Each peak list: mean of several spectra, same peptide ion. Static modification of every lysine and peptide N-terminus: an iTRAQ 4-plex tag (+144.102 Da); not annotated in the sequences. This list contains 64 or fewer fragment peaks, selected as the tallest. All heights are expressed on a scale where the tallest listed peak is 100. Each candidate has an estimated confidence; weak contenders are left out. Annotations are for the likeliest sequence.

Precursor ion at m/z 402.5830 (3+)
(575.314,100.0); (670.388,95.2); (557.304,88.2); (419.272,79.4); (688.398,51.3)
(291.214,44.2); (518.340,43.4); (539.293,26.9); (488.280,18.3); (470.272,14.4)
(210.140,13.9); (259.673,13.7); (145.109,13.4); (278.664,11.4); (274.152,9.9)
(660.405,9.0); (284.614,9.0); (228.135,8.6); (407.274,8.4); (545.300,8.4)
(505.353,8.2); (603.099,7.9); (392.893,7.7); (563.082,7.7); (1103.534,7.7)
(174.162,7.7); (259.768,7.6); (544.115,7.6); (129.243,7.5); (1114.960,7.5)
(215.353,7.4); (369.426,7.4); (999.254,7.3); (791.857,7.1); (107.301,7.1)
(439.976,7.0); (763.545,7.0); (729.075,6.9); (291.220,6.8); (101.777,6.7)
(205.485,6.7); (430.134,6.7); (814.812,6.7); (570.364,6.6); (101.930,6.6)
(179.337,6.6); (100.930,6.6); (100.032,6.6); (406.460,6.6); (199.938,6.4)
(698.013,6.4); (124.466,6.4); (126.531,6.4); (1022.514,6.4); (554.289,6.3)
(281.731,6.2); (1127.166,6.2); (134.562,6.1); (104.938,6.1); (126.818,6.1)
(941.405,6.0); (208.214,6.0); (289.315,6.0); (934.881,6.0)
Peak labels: 291.214 y1+ | 419.272 y2+ | 210.140 y2++ | 518.340 y3+ | 259.673 y3++ | 274.152 b1+ | 488.280 b3+ | 575.314 b4+ | 688.398 b5+ | 470.272 b3-H2O+ | 557.304 b4-H2O+ | 670.388 b5-H2O+ | 660.405 a5+ | 228.135 int. VQ | 145.109 cleaved tag
Top candidate: ELTSLVQK (confidence 99%)
Modifications: only the fixed ones | Molecular formula: C48[13C]6H96N12[15N]2O16 | Theoretical neutral mass: 1204.7271 Da | Order not fixed by the main ion series: L2-T3

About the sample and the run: Source organism: Plasmodium falciparum. The technique used to fragment the peptides was HCD.